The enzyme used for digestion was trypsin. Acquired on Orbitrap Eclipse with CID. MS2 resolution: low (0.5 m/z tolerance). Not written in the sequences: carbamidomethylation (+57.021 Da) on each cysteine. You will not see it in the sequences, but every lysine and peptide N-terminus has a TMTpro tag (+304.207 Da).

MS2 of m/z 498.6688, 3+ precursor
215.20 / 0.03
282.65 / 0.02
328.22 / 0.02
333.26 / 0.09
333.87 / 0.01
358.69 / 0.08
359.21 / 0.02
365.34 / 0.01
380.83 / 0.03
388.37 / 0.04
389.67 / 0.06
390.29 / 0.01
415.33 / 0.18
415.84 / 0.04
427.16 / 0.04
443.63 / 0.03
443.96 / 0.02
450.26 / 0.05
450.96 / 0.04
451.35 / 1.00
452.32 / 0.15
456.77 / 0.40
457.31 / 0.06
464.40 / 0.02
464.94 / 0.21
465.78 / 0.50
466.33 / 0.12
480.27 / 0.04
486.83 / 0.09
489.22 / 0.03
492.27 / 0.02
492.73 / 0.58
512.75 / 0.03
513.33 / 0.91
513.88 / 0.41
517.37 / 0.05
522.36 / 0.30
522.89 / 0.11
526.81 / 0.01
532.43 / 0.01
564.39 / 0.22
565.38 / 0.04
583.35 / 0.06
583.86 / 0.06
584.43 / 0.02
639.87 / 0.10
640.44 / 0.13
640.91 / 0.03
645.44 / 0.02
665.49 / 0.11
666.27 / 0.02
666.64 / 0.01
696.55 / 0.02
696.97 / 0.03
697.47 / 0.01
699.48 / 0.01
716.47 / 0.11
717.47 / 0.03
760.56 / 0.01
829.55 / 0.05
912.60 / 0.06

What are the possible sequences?
1. LNLALTLK (0.99)

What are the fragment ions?
451.35,y1
564.39,y2
665.49,y3
333.26,y3 2+
645.44,b3
716.47,b4
358.69,b4 2+
829.55,b5
415.33,b5 2+
465.78,b6 2+
522.36,b7 2+
912.60,b6-H2O
456.77,b6-H2O 2+
513.33,b7-H2O 2+
492.73,precursor-H2O 3+
452.32,y1 isotope
565.38,y2 isotope
717.47,b4 isotope

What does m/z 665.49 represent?
The ion at m/z 665.49 is y3, corresponding to the last 3 residues (TLK), charge 1+.

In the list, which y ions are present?
y1, y2 and y3.